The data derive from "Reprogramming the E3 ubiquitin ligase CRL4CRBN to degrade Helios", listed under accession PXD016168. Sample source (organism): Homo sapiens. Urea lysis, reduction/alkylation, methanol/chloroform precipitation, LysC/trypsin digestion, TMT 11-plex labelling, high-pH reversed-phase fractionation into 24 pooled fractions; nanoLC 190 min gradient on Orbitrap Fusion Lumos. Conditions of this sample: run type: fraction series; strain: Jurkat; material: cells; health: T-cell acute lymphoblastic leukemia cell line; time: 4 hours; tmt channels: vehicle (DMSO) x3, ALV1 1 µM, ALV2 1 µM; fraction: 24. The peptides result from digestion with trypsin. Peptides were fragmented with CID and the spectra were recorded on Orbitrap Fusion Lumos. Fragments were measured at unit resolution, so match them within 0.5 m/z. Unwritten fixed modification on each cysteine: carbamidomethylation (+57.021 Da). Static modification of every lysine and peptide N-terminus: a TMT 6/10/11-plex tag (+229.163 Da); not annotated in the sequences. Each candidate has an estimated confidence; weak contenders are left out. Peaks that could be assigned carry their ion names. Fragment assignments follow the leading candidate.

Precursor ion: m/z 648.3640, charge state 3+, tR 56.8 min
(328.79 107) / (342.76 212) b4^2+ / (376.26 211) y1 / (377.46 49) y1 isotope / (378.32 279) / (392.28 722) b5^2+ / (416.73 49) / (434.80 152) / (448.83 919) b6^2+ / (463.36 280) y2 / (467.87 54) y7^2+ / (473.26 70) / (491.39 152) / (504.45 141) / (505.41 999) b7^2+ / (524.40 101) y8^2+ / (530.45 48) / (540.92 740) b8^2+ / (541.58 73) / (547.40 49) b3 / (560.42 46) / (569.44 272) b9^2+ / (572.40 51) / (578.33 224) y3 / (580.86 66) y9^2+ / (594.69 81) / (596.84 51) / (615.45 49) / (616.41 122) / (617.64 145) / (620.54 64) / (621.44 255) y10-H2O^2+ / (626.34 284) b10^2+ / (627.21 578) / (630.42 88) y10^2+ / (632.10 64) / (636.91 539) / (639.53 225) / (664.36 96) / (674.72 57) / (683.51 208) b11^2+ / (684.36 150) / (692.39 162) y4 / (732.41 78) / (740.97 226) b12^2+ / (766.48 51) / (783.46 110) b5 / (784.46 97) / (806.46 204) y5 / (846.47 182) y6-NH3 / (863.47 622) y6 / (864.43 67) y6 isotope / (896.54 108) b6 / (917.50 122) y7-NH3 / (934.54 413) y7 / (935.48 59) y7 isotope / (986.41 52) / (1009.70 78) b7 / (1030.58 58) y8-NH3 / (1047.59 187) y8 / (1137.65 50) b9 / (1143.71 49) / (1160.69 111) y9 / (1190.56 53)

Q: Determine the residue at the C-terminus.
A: It is lysine (K).

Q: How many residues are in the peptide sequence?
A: It has 14 residues.

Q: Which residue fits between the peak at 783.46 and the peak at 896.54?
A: The gap amounts to 113.08; the matching residue is leucine or isoleucine (L/I) at residue mass 113.08.

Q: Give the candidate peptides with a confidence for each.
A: LGM[Oxidation]HVIIAGNNDSK [99%]

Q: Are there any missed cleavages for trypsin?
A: None were missed.

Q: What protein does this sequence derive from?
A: Polyprenol dehydrogenase (DHRSX, Q8N5I4), residues 66 to 79.

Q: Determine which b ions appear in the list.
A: b3, b4, b5, b6, b7, b8, b9, b10, b11 and b12.